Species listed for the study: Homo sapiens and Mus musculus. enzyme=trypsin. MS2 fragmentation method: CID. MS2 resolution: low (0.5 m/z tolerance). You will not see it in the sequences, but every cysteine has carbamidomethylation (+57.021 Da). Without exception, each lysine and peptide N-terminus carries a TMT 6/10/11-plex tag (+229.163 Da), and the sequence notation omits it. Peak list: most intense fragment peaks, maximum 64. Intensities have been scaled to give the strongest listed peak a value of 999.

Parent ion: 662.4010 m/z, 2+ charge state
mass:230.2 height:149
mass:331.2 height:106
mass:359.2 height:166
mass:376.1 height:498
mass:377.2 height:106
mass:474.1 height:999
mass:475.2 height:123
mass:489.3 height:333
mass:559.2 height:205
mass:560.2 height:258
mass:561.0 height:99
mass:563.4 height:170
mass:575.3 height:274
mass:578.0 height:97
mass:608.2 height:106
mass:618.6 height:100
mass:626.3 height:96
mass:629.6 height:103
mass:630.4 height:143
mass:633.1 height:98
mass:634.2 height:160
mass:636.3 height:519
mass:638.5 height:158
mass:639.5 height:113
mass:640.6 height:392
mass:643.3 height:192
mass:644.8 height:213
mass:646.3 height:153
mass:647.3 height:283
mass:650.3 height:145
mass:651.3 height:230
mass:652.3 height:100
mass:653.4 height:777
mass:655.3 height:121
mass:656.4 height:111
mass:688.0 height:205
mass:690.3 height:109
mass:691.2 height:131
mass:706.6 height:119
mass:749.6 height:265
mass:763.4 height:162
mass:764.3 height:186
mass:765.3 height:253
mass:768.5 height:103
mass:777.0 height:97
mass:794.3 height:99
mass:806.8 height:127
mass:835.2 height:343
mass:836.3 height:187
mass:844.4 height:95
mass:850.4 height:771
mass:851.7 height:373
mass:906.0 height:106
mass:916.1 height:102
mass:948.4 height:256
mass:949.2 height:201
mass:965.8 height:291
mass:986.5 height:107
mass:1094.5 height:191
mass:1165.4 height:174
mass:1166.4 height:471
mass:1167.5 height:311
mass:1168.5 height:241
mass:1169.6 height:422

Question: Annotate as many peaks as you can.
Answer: y1 +K at 376.1 | y2 +L at 489.3 | y3 +F at 636.3 | y4 +L at 749.6 | y5 +T at 850.4 | b1 +E at 359.2 | b2 +D at 474.1 | b3 +T at 575.3 | b5 +LF at 835.2 | b6 +L at 948.4 | a1 at 331.2 | parent-18^2+ at 653.4 | y1 isotope at 377.2 | b2 isotope at 475.2 | b5 isotope at 836.3

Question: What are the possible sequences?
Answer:
1) EDTLFLK	confident, 99%